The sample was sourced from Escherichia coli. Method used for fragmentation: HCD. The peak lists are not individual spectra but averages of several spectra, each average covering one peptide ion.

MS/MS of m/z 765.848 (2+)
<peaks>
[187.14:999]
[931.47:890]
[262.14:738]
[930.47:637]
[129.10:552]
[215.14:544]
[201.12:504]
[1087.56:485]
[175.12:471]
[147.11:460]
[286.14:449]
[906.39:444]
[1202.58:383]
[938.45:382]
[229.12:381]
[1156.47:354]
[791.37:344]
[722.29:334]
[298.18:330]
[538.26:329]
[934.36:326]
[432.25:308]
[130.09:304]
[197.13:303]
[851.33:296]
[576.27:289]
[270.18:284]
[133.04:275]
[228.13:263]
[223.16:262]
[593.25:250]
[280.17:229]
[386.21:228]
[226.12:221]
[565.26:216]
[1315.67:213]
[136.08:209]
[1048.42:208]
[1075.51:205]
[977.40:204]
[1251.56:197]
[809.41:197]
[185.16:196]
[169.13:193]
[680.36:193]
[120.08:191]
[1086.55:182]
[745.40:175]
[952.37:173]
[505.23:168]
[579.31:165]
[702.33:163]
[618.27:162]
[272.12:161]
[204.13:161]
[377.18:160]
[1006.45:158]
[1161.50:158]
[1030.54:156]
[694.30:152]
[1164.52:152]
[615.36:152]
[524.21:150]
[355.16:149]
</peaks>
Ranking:
* Q(pyro)IAC(cam)HEETFGLDK (prob. 0.99)
Modified residues: cyclisation to pyroglutamate on Q1 and carbamidomethylation on C4
Chemical formula: C66H99N17O23S
Matched intensity: 39%
Organism: Escherichia coli
Residues whose order the peaks leave open: Q1-A3
Fragment assignments:
- 147.11: y1
- 262.14: y2
- 432.25: y4
- 579.31: y5
- 680.36: y6
- 809.41: y7
- 938.45: y8
- 1075.51: y9
- 538.26: y9^2
- 618.27: y10^2
- 593.25: b5
- 722.29: b6
- 851.33: b7
- 952.37: b8
- 1156.47: b10
- 129.10: y1-H2O
- 130.09: y1-NH3
- 934.36: b8-H2O
- 1251.56: b11-H2O
- 197.13: a2
- 565.26: a5
- 694.30: a6
- 286.14: int. GLD
- 120.08: immonium F
- 133.04: immonium C(cam)